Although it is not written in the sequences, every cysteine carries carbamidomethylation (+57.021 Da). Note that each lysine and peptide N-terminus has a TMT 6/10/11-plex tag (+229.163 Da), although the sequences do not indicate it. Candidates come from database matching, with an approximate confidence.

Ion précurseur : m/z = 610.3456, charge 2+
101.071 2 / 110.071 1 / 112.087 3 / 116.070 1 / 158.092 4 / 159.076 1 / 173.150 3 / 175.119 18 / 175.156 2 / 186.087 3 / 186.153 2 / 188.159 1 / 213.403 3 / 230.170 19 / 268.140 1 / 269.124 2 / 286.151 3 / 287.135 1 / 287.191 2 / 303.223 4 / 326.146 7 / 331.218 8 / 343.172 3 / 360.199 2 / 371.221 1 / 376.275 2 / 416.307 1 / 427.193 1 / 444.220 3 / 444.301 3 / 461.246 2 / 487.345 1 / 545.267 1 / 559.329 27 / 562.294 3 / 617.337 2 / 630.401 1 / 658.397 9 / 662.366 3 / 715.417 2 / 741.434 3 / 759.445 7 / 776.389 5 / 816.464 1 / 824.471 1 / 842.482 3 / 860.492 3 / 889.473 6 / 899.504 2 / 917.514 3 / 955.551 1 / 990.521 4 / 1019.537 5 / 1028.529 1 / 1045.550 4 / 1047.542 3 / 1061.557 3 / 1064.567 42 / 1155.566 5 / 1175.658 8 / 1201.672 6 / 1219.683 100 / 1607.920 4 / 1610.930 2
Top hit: TLDVTTGQR
Certainty: confident
Other possibilities: -
Calculated mass: 1218.6771 Da
Mass error: -0.4 ppm
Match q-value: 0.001
Peptide ends: one end was not made by the enzyme
Order taken from the database: none
Ion assignments: 1219.683 -> p, 559.329 -> b3, 230.170 -> cleaved tag, 175.119 -> y1, 658.397 -> b4, 331.218 -> b1, 759.445 -> b5, 889.473 -> y8, 776.389 -> y7, 158.092 -> y1-NH3, 303.223 -> a1, 444.301 -> b2, 562.294 -> y5, 842.482 -> b6-H2O, 917.514 -> b7, 444.220 -> y4-NH3, 343.172 -> y3-NH3, 286.151 -> y2-NH3, 860.492 -> b6, 741.434 -> b5-H2O, 112.087 -> Imm-R-NH3, 269.124 -> internal TGQ-H2O, 360.199 -> y3, 101.071 -> Imm-Q, 461.246 -> y4, 899.504 -> b7-H2O, 545.267 -> y5-NH3, 287.135 -> internal TGQ, 630.401 -> a4, 416.307 -> a2

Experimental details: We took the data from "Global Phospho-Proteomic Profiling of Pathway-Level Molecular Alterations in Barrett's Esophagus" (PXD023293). The sample was taken from Homo sapiens. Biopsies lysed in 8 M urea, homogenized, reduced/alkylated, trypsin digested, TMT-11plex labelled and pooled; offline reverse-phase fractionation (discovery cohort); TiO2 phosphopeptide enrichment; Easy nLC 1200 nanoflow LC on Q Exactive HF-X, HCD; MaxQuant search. Experimental condition: material: esophageal biopsy; multiplexed: Barrett's esophagus, paired adjacent normal and non-Barrett's control biopsies. The proteins had been digested by trypsin. Spectra were acquired on Q Exactive HF-X. The peak lists were processed by MaxQuant, which moves fragments of known charge to their 1+ m/z.